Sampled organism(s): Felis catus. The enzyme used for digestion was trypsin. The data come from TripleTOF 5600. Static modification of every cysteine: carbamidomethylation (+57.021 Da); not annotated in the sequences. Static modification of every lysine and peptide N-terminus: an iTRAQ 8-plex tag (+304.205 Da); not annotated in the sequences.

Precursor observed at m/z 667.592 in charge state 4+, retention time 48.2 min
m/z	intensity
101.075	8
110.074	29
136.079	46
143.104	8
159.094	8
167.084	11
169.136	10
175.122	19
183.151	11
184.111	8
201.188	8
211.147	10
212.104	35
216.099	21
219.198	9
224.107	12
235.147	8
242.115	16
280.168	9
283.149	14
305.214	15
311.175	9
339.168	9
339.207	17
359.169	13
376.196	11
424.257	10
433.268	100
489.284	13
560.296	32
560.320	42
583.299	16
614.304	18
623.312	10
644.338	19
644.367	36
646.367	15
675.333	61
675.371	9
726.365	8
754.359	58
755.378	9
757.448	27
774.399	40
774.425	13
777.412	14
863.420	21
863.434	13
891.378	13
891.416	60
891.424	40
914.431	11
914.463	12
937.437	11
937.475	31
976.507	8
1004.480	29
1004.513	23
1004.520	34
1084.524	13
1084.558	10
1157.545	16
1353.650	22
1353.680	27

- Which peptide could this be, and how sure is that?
  YDGNHIPGSPLQFYVDAINSR
Confidence: confident

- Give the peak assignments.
  175.12 y1, 376.20 y3, 489.28 y4, 560.32 y5, 675.33 y6, 774.40 y7, 937.48 y8, 1084.56 y9, 755.38 y13^2, 583.30 b2, 754.36 b4, 891.42 b5, 1004.51 b6, 623.31 b9^2, 359.17 y3-NH3, 1084.52 b7-NH3, 614.30 b9-H2O^2, 863.43 a5, 242.12 internal PGS, 339.17 internal PGSP, 305.21 tag ion

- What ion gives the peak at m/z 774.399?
  Ion: y7. m/z: 774.399. Corresponds to the last 7 residues (VDAINSR), charge 1+.

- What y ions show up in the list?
  y1, y3, y4, y5, y6, y7, y8, y9 and y13.

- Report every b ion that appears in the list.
  b2, b4, b5, b6 and b9.